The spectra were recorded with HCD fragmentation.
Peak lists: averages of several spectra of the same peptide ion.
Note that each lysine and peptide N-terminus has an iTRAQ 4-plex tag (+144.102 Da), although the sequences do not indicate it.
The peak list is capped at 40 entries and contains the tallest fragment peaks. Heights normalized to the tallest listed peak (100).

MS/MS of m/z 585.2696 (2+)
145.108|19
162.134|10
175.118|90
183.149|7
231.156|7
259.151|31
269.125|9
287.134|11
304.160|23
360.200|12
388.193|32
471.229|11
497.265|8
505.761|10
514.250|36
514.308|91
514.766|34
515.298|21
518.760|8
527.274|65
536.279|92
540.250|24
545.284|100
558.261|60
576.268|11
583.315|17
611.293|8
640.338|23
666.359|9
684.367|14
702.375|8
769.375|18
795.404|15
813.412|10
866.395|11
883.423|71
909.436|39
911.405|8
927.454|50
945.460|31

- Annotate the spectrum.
  175.12 y1+ +R, 304.16 y2+ +E, 259.15 b1+ +N, 388.19 b2+ +E, 287.13 y2-NH3+, 497.27 y4-NH3+, 583.32 y5-H3PO4+, 684.37 y6-H3PO4+, 813.41 y7-H3PO4+, 471.23 b3-H2O+, 558.26 b4-H3PO4+, 231.16 a1+, 360.20 a2+, 536.28 precursor-H3PO4++, 576.27 precursor-H2O++, 145.11 tag ion

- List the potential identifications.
  NETS[Phospho]PLER
Reliability: strong

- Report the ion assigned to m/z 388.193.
  The peak at m/z 388.193 is b2+: the first 2 residues (NE), charge 1+.

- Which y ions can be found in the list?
  y1 and y2.